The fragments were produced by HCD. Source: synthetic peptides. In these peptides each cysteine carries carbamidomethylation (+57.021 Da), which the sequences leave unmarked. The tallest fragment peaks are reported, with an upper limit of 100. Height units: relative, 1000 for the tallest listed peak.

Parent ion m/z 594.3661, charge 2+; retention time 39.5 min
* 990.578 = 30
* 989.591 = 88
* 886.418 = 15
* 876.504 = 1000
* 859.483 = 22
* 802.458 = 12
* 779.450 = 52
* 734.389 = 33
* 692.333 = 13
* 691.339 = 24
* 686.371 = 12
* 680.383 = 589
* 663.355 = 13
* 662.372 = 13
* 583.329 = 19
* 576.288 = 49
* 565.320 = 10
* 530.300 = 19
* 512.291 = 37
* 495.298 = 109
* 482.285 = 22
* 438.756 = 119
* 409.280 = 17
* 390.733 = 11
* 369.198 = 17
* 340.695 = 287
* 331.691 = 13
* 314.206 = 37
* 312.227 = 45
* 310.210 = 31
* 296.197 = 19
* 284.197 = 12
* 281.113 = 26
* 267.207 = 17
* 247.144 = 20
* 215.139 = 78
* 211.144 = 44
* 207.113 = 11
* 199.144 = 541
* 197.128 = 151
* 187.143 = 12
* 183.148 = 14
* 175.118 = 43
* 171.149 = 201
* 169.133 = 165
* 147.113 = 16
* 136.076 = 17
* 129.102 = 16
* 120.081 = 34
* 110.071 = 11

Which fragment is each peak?
175.118 y1 +R, 369.198 y3 +GH, 482.285 y4 +L, 583.329 y5 +T, 680.383 y6 +P, 340.695 y6(2+), 779.450 y7 +V, 876.504 y8 +P, 438.756 y8(2+), 989.591 y9 +I, 495.298 y9(2+), 199.144 b2 +VV, 312.227 b3 +I, 409.280 b4 +P, 565.320 y5-H2O, 662.372 y6-H2O, 663.355 y6-NH3, 331.691 y6-H2O(2+), 859.483 y8-NH3, 171.149 a2, 169.133 internal PV-CO, 183.148 internal IP-CO, 187.143 internal TL-CO, 197.128 internal PV, 211.144 internal IP, 215.139 internal TL, 310.210 internal VIP, 110.071 immonium H

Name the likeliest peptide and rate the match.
{"VVIPVPTLGHR": "99%"}